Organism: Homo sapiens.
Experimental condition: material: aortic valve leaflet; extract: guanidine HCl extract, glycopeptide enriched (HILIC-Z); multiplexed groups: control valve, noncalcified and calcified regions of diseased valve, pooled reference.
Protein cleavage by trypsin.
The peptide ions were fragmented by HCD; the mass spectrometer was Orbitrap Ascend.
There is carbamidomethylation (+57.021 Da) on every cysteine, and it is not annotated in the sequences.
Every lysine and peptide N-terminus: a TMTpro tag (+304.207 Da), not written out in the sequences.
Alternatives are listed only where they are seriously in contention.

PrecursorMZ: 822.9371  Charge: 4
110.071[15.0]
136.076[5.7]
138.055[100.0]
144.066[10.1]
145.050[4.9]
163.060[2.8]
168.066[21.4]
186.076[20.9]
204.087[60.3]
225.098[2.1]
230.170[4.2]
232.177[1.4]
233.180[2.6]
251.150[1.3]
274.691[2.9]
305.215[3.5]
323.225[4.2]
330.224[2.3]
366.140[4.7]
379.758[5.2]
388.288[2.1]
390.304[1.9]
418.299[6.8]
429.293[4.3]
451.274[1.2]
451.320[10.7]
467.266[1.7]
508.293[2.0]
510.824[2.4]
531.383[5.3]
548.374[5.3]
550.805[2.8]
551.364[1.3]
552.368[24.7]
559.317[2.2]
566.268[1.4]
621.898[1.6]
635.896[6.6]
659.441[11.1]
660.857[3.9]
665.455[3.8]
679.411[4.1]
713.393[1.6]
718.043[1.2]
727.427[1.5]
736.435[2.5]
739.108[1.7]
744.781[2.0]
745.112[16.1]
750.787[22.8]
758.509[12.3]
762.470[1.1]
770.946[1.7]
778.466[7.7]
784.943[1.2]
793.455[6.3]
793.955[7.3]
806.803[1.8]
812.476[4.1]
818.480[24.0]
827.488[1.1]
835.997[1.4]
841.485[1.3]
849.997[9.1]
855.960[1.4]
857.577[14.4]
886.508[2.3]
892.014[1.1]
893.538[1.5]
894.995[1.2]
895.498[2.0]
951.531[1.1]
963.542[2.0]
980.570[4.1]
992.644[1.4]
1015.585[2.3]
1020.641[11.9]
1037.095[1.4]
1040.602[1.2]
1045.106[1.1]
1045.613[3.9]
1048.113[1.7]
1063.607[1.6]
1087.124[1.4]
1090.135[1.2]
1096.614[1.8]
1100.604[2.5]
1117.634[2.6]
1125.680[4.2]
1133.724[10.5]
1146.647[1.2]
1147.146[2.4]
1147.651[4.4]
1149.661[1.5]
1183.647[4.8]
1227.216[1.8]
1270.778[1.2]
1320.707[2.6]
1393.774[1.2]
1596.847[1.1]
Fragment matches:
451.320  y(1) +K
552.368  y(2) +T
665.455  y(3) +I
893.538  y(5) +NN
980.570  y(6) +S
1117.634  y(7) +H
559.317  y(7)++
1393.774  y(9) +YL
418.299  b(1) +L
531.383  b(2) +L
659.441  b(3) +Q
758.509  b(4) +V
857.577  b(5) +V
1020.641  b(6) +Y
1133.724  b(7) +L
1270.778  b(8) +H
635.896  b(8)++
679.411  b(9)++ +S
736.435  b(10)++ +N
793.455  b(11)++ +N
849.997  b(12)++ +I
762.470  y(4)-NH3
963.542  y(6)-NH3
1100.604  y(7)-NH3
550.805  y(7)-NH3++
727.427  b(10)-H2O++
784.943  b(11)-NH3++
841.485  b(12)-NH3++
892.014  b(13)-NH3++
390.304  a(1)
992.644  a(6)
138.055  HexNAc fragment
144.066  HexNAc fragment
168.066  HexNAc-2H2O
186.076  HexNAc-H2O
204.087  HexNAc
366.140  HexHexNAc
750.787  Y0+++
818.480  Y1+++
1125.680  Y0++
1227.216  Y1++
225.098  internal-HS
251.150  internal-LH
110.071  imm(H)
136.076  imm(Y)
305.215  whole tag
793.955  b(11)++ isotope
Best match: LLQVVYLHSNNITK with an N-glycan of about 1038 Da, composition not settled 90%
Neutral mass: 3287.719 Da